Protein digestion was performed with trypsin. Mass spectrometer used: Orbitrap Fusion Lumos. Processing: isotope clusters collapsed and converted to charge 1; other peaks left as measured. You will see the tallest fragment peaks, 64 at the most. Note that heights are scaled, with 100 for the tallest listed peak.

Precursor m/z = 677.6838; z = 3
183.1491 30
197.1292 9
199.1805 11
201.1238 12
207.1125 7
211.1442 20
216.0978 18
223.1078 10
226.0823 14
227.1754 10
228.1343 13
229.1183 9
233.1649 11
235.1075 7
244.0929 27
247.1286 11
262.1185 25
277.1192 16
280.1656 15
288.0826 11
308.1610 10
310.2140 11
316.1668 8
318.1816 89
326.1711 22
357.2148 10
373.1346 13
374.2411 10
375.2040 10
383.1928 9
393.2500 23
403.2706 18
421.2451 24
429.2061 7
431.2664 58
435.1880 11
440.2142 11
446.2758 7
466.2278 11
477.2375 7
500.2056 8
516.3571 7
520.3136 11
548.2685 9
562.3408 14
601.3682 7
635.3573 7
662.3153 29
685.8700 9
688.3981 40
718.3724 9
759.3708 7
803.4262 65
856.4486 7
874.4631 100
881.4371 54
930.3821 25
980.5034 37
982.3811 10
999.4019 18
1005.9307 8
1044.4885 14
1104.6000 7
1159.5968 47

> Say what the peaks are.
y3: 374.2411
y5: 601.3682
y6: 688.3981
y7: 803.4262
y8: 874.4631
y11: 1159.5968
y18++: 980.5034
b4: 435.1880
b5: 548.2685
b6: 662.3153
b7: 759.3708
b10: 1044.4885
y3-NH3: 357.2148
y8-H2O: 856.4486
int PLD: 326.1711
int PLDG: 383.1928
int SNLN: 429.2061
int NPLD: 440.2142
int SFEL: 477.2375

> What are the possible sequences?
ASFELNPLDGLADSNLNIK
Estimated confidence: 0.99

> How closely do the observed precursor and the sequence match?
From the calculated m/z, 677.6846, an error of -1.2 ppm follows.

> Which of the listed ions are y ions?
y3, y5, y6, y7, y8, y11 and y18.

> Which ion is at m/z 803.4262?
The m/z 803.4262 peak is y7, meaning the last 7 residues (DSNLNIK), charge 1+.